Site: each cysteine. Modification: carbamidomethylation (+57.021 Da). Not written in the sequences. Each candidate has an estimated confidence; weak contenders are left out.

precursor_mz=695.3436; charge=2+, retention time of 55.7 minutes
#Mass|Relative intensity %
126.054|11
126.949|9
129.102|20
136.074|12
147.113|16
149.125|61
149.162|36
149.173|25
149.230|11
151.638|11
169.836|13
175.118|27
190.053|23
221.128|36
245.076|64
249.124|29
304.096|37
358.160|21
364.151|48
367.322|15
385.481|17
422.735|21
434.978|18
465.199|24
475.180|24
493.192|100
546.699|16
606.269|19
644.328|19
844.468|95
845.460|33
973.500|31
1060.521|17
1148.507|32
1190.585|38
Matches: {"[+42.0106]-M[+15.9949]NLEPPKAEFR": 0.98}
Modified residues: acetylation on the N-terminus and oxidation on M1
Theoretical neutral mass: 1388.6758 Da
Precursor error: -2.3 ppm
Backbone bonds with an ion: 5 of 10
Protein match: Retinal rod rhodopsin-sensitive cGMP 3',5'-cyclic phosphodiesterase subunit gamma (PDE6G, P18545)
Location: 1-11
Taxon: Homo sapiens
Precursor neutral mass: 1388.673 Da
Fragment matches: y1 at 175.118, b1 at 190.053, b2 at 304.096, y7(2+) at 422.735, y7 at 844.468, y8 at 973.500

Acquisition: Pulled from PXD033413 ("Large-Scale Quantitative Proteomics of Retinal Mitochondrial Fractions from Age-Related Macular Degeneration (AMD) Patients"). Derived from Homo sapiens. Experimental condition: material: retinal pigment epithelium, organelle-enriched fraction; clinical group: no AMD (Minnesota Grading System stage 1). Proteolytic enzyme: trypsin. Run on Orbitrap Fusion Lumos.